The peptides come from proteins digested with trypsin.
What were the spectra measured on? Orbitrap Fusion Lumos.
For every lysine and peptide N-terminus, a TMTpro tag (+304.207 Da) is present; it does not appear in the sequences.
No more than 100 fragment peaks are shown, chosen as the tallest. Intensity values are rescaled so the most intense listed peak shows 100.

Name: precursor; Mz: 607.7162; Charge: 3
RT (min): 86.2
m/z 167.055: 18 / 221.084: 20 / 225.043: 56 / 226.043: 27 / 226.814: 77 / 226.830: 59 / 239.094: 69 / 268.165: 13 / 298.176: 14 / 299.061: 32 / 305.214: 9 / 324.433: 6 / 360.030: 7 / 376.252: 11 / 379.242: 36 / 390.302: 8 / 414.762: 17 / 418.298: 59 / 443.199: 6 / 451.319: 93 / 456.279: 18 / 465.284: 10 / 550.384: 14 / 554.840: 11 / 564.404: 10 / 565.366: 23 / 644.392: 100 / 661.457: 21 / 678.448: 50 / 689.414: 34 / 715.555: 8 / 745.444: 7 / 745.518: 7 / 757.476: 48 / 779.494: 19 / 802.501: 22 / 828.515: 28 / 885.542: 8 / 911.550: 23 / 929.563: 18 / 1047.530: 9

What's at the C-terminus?
Lysine (K)

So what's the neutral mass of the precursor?
Neutral mass: 1820.127 Da; formula: (m/z − 1.00728) × 3.

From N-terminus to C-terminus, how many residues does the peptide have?
The peptide is 12 residues long.

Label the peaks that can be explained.
y1 +K (451.319), y2 +V (550.384), y4 +AG (678.448), y5 +T (779.494), b1 +L (418.298), b3 +PE (644.392), b4 +L (757.476), b5 +A (828.515), b6 +T (929.563), b6-H2O (911.550), a1 (390.302), cleaved tag (305.214)

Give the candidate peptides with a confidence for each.
  LPELATLTAGVK, near certain, 99%

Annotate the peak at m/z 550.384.
The peak at m/z 550.384 belongs to y2, i.e. the last 2 residues (VK), charge 1+.

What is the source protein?
VWFA domain-containing protein (Bd1483, Q6MMY6), residues 255 to 266.

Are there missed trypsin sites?
It has none.

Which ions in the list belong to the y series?
y1, y2, y4 and y5.